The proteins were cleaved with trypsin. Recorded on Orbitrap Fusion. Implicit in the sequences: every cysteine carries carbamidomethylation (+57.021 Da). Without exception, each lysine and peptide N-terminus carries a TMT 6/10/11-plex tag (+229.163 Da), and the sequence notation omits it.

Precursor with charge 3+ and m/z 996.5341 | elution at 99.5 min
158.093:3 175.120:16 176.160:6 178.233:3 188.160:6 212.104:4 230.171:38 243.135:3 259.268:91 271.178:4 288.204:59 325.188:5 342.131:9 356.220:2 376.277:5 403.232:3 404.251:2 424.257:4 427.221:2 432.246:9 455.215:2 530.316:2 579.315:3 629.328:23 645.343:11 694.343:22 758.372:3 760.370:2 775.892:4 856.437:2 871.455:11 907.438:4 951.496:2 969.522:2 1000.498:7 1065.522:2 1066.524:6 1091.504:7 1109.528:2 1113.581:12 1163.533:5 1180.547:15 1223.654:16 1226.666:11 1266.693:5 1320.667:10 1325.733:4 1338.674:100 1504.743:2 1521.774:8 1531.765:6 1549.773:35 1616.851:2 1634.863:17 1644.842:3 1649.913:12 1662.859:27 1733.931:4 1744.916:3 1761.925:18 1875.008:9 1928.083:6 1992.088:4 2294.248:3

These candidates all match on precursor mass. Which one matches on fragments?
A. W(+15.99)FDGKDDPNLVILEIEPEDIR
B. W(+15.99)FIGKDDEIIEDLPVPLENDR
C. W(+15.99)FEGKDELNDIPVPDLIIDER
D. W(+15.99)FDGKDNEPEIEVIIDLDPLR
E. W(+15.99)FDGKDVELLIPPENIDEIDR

A, peptide W(+15.99)FDGKDDPNLVILEIEPEDIR.

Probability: 90%
Fragment annotation:
mz,ion
1338.674,b7
288.204,y2
230.171,tag ion
1549.773,b9
1662.859,b10
629.328,y5
694.343,b3
1761.925,b11
1634.863,a10
175.120,y1
1223.654,b6
1113.581,y9
1649.913,y14
645.343,internal DGKD
871.455,y7
1226.666,y10
1320.667,b7-H2O
432.246,b1
342.131,internal PED
1875.008,b12
1521.774,a9
1000.498,y8
1531.765,b9-H2O
325.188,internal PNL
1325.733,y11
212.104,internal PN
424.257,internal PNLV
271.178,y2-NH3
1733.931,a11
758.372,y6
2294.248,y18
403.232,y3
243.135,internal LE
1644.842,b10-H2O
579.315,b2
158.093,y1-NH3
530.316,internal DGK
356.220,internal ILE
455.215,internal PEDI
404.251,a1